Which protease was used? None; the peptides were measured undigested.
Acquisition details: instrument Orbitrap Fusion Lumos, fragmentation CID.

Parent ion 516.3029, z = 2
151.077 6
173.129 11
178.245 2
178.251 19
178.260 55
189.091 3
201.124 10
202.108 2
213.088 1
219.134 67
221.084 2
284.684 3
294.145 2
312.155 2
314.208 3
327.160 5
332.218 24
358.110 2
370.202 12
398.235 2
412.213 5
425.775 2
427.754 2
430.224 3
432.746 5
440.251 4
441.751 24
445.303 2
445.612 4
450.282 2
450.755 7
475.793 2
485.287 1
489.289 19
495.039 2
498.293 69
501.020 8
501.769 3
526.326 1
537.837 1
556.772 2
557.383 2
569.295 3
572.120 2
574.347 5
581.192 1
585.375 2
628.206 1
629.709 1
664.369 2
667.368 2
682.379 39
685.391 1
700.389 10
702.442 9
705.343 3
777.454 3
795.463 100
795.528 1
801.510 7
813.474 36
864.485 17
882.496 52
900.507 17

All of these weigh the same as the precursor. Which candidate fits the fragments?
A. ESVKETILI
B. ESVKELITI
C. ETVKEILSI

C, ETVKEILSI. Matched b and y ion counts: 2 for A, 2 for B and 10 for C.

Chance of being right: 0.99
Interpreted peaks: y2 219.134 | y3 332.218 | y4 445.303 | y5 574.347 | y6 702.442 | y7 801.510 | b6 700.389 | b7 813.474 | b8 900.507 | b8(2+) 450.755 | y2-H2O 201.124 | y3-H2O 314.208 | b2-H2O 213.088 | b3-H2O 312.155 | b4-H2O 440.251 | b5-H2O 569.295 | b6-H2O 682.379 | b7-H2O 795.463 | b7-H2O(2+) 398.235 | b8-H2O 882.496 | b8-H2O(2+) 441.751